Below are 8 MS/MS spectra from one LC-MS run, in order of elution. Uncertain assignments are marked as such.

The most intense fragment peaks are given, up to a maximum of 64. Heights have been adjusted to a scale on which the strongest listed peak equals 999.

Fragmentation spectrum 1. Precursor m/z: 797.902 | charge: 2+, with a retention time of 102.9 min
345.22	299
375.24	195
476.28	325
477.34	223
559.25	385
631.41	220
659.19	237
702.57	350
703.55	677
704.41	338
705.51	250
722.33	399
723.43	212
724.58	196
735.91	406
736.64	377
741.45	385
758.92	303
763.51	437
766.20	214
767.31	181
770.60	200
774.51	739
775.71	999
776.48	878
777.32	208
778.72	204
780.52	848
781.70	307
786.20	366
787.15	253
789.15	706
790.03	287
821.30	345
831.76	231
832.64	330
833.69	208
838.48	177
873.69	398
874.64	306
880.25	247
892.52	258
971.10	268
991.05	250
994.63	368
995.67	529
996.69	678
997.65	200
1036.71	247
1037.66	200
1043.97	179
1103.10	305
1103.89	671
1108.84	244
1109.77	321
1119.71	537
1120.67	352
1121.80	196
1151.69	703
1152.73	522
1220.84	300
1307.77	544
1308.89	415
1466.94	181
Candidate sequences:
1. [Carbamidomethyl]-VMGVDYVANITEAR	uncertain, 50%
2. VM[Carbamidomethyl]GVDYVANITEAR	outside chance, 20%
The site of the modification is ambiguous.
Measured neutral mass: 1593.789 Da
What each peak is (best match):
345.22	299	b3
375.24	195	y3
476.28	325	y4
477.34	223	?
559.25	385	b5
631.41	220	?
659.19	237	?
702.57	350	?
703.55	677	y6
704.41	338	y6 13C
705.51	250	?
722.33	399	b6
723.43	212	b6 13C
724.58	196	?
735.91	406	?
736.64	377	?
741.45	385	?
758.92	303	?
763.51	437	?
766.20	214	?
767.31	181	?
770.60	200	?
774.51	739	y7
775.71	999	?
776.48	878	?
777.32	208	?
778.72	204	?
780.52	848	?
781.70	307	?
786.20	366	?
787.15	253	?
789.15	706	parent-H2O^2+
790.03	287	?
821.30	345	b7
831.76	231	?
832.64	330	?
833.69	208	?
838.48	177	?
873.69	398	y8
874.64	306	?
880.25	247	?
892.52	258	b8
971.10	268	?
991.05	250	?
994.63	368	?
995.67	529	?
996.69	678	?
997.65	200	?
1036.71	247	y9
1037.66	200	y9 13C
1043.97	179	?
1103.10	305	?
1103.89	671	?
1108.84	244	?
1109.77	321	?
1119.71	537	b10
1120.67	352	b10 13C
1121.80	196	?
1151.69	703	y10
1152.73	522	y10 13C
1220.84	300	b11
1307.77	544	y12
1308.89	415	y12 13C
1466.94	181	?

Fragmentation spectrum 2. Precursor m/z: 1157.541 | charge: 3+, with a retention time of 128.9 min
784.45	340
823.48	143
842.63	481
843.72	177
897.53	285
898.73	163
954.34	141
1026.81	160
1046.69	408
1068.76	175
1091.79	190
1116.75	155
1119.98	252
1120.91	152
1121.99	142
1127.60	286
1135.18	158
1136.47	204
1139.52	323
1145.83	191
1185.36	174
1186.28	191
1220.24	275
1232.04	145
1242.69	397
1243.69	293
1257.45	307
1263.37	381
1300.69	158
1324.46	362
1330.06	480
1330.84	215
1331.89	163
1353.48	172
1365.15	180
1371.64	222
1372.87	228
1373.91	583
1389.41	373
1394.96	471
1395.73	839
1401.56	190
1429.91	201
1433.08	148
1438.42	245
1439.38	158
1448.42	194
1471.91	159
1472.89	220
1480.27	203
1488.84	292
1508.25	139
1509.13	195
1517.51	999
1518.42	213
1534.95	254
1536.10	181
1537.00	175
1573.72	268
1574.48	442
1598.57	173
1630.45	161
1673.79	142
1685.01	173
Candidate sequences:
1. LPIIGTEVYDESN[Deamidated]EIDFYEDTEINGSHIEK	favoured, 75%
2. LPIIGTEVYDESNEIDFYEDTEIN[Deamidated]GSHIEK	outside chance, 10%
The site of the modification is ambiguous.
From protein: Cell division protein FtsA (ftsA, P63764); Measured neutral mass: 3469.601 Da
What each peak is (best match):
784.45	340	y7
823.48	143	b8
842.63	481	?
843.72	177	?
897.53	285	y8
898.73	163	y8 13C
954.34	141	?
1026.81	160	?
1046.69	408	?
1068.76	175	?
1091.79	190	?
1116.75	155	?
1119.98	252	?
1120.91	152	?
1121.99	142	?
1127.60	286	y10
1135.18	158	?
1136.47	204	?
1139.52	323	?
1145.83	191	?
1185.36	174	?
1186.28	191	?
1220.24	275	?
1232.04	145	?
1242.69	397	y11
1243.69	293	y11 13C
1257.45	307	?
1263.37	381	?
1300.69	158	?
1324.46	362	y22^2+
1330.06	480	?
1330.84	215	?
1331.89	163	?
1353.48	172	?
1365.15	180	?
1371.64	222	y12
1372.87	228	?
1373.91	583	y23^2+
1389.41	373	?
1394.96	471	?
1395.73	839	?
1401.56	190	?
1429.91	201	?
1433.08	148	?
1438.42	245	?
1439.38	158	?
1448.42	194	?
1471.91	159	?
1472.89	220	?
1480.27	203	?
1488.84	292	?
1508.25	139	?
1509.13	195	?
1517.51	999	y26^2+
1518.42	213	?
1534.95	254	?
1536.10	181	?
1537.00	175	?
1573.72	268	?
1574.48	442	y27^2+
1598.57	173	b28^2+
1630.45	161	?
1673.79	142	?
1685.01	173	?

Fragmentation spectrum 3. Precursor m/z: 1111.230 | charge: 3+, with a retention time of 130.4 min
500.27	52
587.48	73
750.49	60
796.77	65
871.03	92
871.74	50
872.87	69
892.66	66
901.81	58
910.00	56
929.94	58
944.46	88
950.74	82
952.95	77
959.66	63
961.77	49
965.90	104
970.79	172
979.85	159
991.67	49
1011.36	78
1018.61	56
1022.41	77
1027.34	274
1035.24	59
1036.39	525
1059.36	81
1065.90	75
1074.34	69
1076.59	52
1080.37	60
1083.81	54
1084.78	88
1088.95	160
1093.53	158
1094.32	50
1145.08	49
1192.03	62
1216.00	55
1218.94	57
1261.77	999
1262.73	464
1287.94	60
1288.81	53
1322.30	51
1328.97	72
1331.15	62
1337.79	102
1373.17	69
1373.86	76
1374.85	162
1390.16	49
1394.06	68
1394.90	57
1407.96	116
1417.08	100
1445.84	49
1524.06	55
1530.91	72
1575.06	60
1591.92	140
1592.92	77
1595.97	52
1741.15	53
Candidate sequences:
1. GRGYALAEQN[Deamidated]NTSDLPIGVIPVDSLYSPVER	outside chance, 35%
2. GRGYALAEQNN[Deamidated]TSDLPIGVIPVDSLYSPVER	outside chance, 35%
3. GRGYALAEQ[Deamidated]NNTSDLPIGVIPVDSLYSPVER	outside chance, 15%
The site of the modification is ambiguous.
From protein: DNA-directed RNA polymerase subunit alpha (rpoA, A6QJ66); Measured neutral mass: 3330.668 Da
What each peak is (best match):
500.27	52	?
587.48	73	y5
750.49	60	y6
796.77	65	b15^2+
871.03	92	y16^2+
871.74	50	?
872.87	69	?
892.66	66	b17-H2O^2+
901.81	58	b17^2+
910.00	56	?
929.94	58	?
944.46	88	?
950.74	82	y8
952.95	77	?
959.66	63	?
961.77	49	?
965.90	104	?
970.79	172	b19-H2O^2+
979.85	159	b19^2+
991.67	49	?
1011.36	78	?
1018.61	56	?
1022.41	77	?
1027.34	274	b20-H2O^2+
1035.24	59	?
1036.39	525	b20^2+
1059.36	81	?
1065.90	75	?
1074.34	69	?
1076.59	52	?
1080.37	60	?
1083.81	54	?
1084.78	88	b21^2+
1088.95	160	?
1093.53	158	?
1094.32	50	?
1145.08	49	?
1192.03	62	?
1216.00	55	?
1218.94	57	?
1261.77	999	y11
1262.73	464	y11 13C
1287.94	60	?
1288.81	53	?
1322.30	51	y24^2+
1328.97	72	?
1331.15	62	?
1337.79	102	?
1373.17	69	?
1373.86	76	?
1374.85	162	y12
1390.16	49	?
1394.06	68	?
1394.90	57	?
1407.96	116	b27-H2O^2+
1417.08	100	b27^2+
1445.84	49	?
1524.06	55	?
1530.91	72	y14
1575.06	60	?
1591.92	140	b15
1592.92	77	b15 13C
1595.97	52	?
1741.15	53	y16

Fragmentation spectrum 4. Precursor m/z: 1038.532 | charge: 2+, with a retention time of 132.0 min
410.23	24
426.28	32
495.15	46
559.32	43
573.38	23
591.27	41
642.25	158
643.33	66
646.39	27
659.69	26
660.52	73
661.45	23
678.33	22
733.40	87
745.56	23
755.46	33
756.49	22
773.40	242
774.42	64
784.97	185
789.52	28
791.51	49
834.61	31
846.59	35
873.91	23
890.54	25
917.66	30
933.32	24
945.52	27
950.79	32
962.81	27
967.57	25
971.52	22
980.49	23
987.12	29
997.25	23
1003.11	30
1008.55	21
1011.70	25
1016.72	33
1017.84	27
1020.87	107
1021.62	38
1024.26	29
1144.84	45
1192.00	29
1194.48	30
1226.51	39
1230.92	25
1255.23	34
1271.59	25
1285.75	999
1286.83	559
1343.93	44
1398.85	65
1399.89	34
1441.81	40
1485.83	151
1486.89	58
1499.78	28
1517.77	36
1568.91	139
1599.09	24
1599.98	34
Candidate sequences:
1. N[Deamidated]GASFISIPQDVISSPVESK	favoured, 75%
Measured neutral mass: 2075.049 Da
What each peak is:
410.23	24	?
426.28	32	?
495.15	46	?
559.32	43	y5
573.38	23	b6-H2O
591.27	41	b6
642.25	158	?
643.33	66	?
646.39	27	y6
659.69	26	?
660.52	73	?
661.45	23	?
678.33	22	b7
733.40	87	y7
745.56	23	?
755.46	33	?
756.49	22	?
773.40	242	b8-H2O
774.42	64	?
784.97	185	?
789.52	28	?
791.51	49	b8
834.61	31	?
846.59	35	y8
873.91	23	?
890.54	25	?
917.66	30	?
933.32	24	?
945.52	27	y9
950.79	32	?
962.81	27	?
967.57	25	?
971.52	22	?
980.49	23	?
987.12	29	?
997.25	23	?
1003.11	30	?
1008.55	21	?
1011.70	25	?
1016.72	33	?
1017.84	27	?
1020.87	107	?
1021.62	38	?
1024.26	29	?
1144.84	45	?
1192.00	29	?
1194.48	30	?
1226.51	39	?
1230.92	25	?
1255.23	34	?
1271.59	25	?
1285.75	999	y12
1286.83	559	y12 13C
1343.93	44	?
1398.85	65	y13
1399.89	34	y13 13C
1441.81	40	?
1485.83	151	y14
1486.89	58	y14 13C
1499.78	28	b15-H2O
1517.77	36	b15
1568.91	139	?
1599.09	24	?
1599.98	34	?

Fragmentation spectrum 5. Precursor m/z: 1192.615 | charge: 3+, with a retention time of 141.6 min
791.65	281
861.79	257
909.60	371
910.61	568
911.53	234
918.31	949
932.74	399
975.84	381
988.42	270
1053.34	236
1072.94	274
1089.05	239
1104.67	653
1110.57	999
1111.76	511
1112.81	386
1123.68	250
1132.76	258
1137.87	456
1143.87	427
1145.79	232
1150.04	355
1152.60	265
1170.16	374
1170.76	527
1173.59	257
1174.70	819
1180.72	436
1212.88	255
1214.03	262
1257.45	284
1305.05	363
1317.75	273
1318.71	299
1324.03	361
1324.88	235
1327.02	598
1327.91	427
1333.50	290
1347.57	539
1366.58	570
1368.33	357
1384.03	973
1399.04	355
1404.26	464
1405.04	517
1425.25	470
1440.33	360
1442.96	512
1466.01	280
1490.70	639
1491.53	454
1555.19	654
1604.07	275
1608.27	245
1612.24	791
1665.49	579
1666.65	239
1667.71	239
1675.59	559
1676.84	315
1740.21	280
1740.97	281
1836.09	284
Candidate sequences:
1. HSQIETIISQFNLIDN[Deamidated]RPESLLDAIHNNDVK as its M+1 isotope	outside chance, 30%
2. HSQIETIISQFNLIDNRPESLLDAIHN[Deamidated]NDVK as its M+1 isotope	outside chance, 10%
3. HSQIETIISQFNLIDNRPESLLDAIHNN[Deamidated]DVK as its M+1 isotope	outside chance, 10%
Measured neutral mass: 3574.823 Da (M+1 peak)
What each peak is (best match):
791.65	281	?
861.79	257	?
909.60	371	?
910.61	568	y8
911.53	234	y8 13C
918.31	949	y16^2+
932.74	399	?
975.84	381	y17^2+
988.42	270	?
1053.34	236	?
1072.94	274	?
1089.05	239	y19^2+
1104.67	653	?
1110.57	999	?
1111.76	511	?
1112.81	386	?
1123.68	250	?
1132.76	258	?
1137.87	456	?
1143.87	427	b30^3+
1145.79	232	?
1150.04	355	?
1152.60	265	?
1170.16	374	?
1170.76	527	?
1173.59	257	?
1174.70	819	?
1180.72	436	?
1212.88	255	?
1214.03	262	?
1257.45	284	?
1305.05	363	?
1317.75	273	?
1318.71	299	?
1324.03	361	?
1324.88	235	?
1327.02	598	y23^2+
1327.91	427	?
1333.50	290	b23^2+
1347.57	539	?
1366.58	570	?
1368.33	357	?
1384.03	973	y24^2+
1399.04	355	?
1404.26	464	?
1405.04	517	?
1425.25	470	b25^2+
1440.33	360	y25^2+
1442.96	512	?
1466.01	280	?
1490.70	639	y26^2+
1491.53	454	?
1555.19	654	y27^2+
1604.07	275	?
1608.27	245	b28^2+
1612.24	791	y28^2+
1665.49	579	b29^2+
1666.65	239	?
1667.71	239	?
1675.59	559	?
1676.84	315	?
1740.21	280	?
1740.97	281	?
1836.09	284	y16

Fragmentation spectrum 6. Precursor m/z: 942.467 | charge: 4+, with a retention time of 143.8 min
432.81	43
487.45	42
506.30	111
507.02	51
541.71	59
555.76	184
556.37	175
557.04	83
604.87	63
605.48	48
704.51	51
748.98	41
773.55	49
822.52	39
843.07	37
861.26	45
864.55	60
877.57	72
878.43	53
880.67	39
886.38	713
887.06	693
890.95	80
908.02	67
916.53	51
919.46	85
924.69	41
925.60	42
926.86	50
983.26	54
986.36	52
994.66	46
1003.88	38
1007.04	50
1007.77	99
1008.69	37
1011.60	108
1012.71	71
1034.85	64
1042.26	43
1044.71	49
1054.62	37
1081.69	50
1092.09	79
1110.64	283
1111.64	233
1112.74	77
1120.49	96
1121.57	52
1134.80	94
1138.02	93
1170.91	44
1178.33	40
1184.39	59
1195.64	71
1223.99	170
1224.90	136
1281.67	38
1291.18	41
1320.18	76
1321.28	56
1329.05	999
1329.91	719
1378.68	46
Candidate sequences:
1. RHPVDVC[Carbamidomethyl]FVPIGDN[Deamidated]FTMGIDDASYAINEFIKPK	uncertain, 40%
2. RHPVDVC[Carbamidomethyl]FVPIGDNFTMGIDDASYAINEFIKPK as its M+1 isotope	outside chance, 35%
3. RHPVDVC[Carbamidomethyl]FVPIGDNFTMGIDDASYAIN[Deamidated]EFIKPK	outside chance, 5%
Measured neutral mass: 3765.839 Da
What each peak is (best match):
432.81	43	?
487.45	42	?
506.30	111	b8^2+
507.02	51	?
541.71	59	?
555.76	184	b9^2+
556.37	175	?
557.04	83	?
604.87	63	?
605.48	48	b5
704.51	51	b6
748.98	41	?
773.55	49	?
822.52	39	?
843.07	37	?
861.26	45	?
864.55	60	b7
877.57	72	?
878.43	53	?
880.67	39	?
886.38	713	y24^3+
887.06	693	?
890.95	80	y16^2+
908.02	67	?
916.53	51	?
919.46	85	b16-H2O^2+ or y25^3+
924.69	41	?
925.60	42	?
926.86	50	?
983.26	54	?
986.36	52	?
994.66	46	?
1003.88	38	?
1007.04	50	y18^2+
1007.77	99	?
1008.69	37	?
1011.60	108	b8
1012.71	71	b8 13C
1034.85	64	?
1042.26	43	?
1044.71	49	?
1054.62	37	?
1081.69	50	?
1092.09	79	?
1110.64	283	b9
1111.64	233	b9 13C
1112.74	77	?
1120.49	96	?
1121.57	52	?
1134.80	94	?
1138.02	93	y20^2+
1170.91	44	?
1178.33	40	?
1184.39	59	?
1195.64	71	y21^2+
1223.99	170	y22^2+
1224.90	136	?
1281.67	38	?
1291.18	41	?
1320.18	76	?
1321.28	56	?
1329.05	999	y24^2+
1329.91	719	?
1378.68	46	y25^2+

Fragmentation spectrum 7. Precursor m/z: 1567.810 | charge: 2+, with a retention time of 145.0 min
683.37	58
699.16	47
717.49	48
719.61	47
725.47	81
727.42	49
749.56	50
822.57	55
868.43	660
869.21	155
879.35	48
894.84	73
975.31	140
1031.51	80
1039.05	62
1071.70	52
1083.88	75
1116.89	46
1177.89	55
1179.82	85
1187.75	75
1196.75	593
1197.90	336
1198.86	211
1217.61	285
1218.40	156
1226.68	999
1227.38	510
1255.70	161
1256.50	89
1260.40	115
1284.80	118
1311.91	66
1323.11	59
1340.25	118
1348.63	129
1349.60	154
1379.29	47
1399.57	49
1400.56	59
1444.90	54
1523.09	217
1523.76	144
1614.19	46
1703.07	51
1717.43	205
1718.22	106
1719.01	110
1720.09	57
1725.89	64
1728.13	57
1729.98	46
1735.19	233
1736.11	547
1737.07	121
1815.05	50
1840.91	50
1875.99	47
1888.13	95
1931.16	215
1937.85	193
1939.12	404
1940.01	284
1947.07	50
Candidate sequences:
1. IVPEEDMPYLPDGRPIDIMLN[Deamidated]PLGVPSR	favoured, 70%
2. IVPEEDMPYLPDGRPIDIMLNPLGVPSR as its M+1 isotope	outside chance, 20%
The 1 Da shift has two readings: isotope or deamidation.
From protein: DNA-directed RNA polymerase subunit beta (rpoB, A6QEJ4); Measured neutral mass: 3133.605 Da
What each peak is (best match):
683.37	58	b6
699.16	47	?
717.49	48	?
719.61	47	?
725.47	81	y7
727.42	49	?
749.56	50	?
822.57	55	y8-H2O
868.43	660	y16^2+
869.21	155	?
879.35	48	?
894.84	73	?
975.31	140	?
1031.51	80	y19^2+
1039.05	62	?
1071.70	52	?
1083.88	75	?
1116.89	46	?
1177.89	55	?
1179.82	85	y11-H2O
1187.75	75	b10
1196.75	593	b21-H2O^2+
1197.90	336	?
1198.86	211	?
1217.61	285	?
1218.40	156	?
1226.68	999	y22^2+
1227.38	510	?
1255.70	161	?
1256.50	89	?
1260.40	115	?
1284.80	118	b11
1311.91	66	?
1323.11	59	?
1340.25	118	?
1348.63	129	?
1349.60	154	?
1379.29	47	?
1399.57	49	?
1400.56	59	?
1444.90	54	?
1523.09	217	y14
1523.76	144	?
1614.19	46	?
1703.07	51	?
1717.43	205	?
1718.22	106	?
1719.01	110	?
1720.09	57	?
1725.89	64	?
1728.13	57	?
1729.98	46	?
1735.19	233	?
1736.11	547	y16
1737.07	121	y16 13C
1815.05	50	?
1840.91	50	?
1875.99	47	?
1888.13	95	?
1931.16	215	y18-NH3
1937.85	193	b17
1939.12	404	?
1940.01	284	?
1947.07	50	?

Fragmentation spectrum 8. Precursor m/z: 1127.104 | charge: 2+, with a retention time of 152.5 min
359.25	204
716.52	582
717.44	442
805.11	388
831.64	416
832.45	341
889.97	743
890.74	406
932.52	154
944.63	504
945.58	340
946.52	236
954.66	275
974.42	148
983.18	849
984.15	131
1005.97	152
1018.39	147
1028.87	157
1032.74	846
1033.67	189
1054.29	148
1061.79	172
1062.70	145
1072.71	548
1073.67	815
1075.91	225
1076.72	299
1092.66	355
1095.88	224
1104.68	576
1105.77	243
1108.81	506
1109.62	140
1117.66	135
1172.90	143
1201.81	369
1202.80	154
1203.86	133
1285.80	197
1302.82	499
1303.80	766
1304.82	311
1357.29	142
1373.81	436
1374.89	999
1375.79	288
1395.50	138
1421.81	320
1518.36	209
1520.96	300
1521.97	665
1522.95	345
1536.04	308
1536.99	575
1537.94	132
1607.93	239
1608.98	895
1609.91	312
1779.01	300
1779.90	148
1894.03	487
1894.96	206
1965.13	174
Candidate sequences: no confident match
Measured neutral mass: 2252.193 Da

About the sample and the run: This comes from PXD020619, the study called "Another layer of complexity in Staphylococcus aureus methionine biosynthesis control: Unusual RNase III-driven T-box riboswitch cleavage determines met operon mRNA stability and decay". The sample was obtained from Staphylococcus aureus subsp. aureus str. Newman. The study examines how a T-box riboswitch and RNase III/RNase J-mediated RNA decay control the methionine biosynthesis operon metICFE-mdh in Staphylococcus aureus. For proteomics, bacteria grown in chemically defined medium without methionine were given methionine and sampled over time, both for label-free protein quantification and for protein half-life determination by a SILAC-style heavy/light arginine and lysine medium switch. Sample details: strain: Newman; material: cells; medium: chemically defined medium without methionine; treatment: methionine addition after methionine deprivation; dose: 10 mM methionine; time: 240 min after methionine addition; method: Orbitrap Elite, label-free. Digestion was done with trypsin. Fragmentation by CID. Fragment masses are of low resolution, good to about 0.5 m/z.